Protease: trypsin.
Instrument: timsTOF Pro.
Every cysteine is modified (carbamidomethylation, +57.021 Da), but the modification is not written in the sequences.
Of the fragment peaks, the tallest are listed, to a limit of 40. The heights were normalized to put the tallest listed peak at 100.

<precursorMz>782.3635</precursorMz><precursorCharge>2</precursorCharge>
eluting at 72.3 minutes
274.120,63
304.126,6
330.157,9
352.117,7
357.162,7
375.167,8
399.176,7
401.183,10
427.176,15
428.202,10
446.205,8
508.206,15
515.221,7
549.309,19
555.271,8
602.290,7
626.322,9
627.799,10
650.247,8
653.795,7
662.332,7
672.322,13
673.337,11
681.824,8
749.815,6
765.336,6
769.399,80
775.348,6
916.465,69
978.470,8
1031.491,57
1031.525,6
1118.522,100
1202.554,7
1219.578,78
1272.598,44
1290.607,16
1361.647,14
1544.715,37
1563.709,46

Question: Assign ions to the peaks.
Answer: y4 (549.309); y6 +GY (769.399); y7 +F (916.465); y8 +D (1031.491); y9 +S (1118.522); y10 +T (1219.578); y11 +A (1290.607); y12 +A (1361.647); b3 +MAA (274.120); b5 +AT (446.205); y10-NH3 (1202.554); y11-H2O (1272.598); y12-H2O(2+) (672.322); b6-H2O (515.221)

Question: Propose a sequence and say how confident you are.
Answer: MAAATSDFGYNLFR (very strong)

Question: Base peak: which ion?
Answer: Ion: y9. m/z: 1118.522. Corresponds to the last 9 residues (SDFGYNLFR), charge 1+.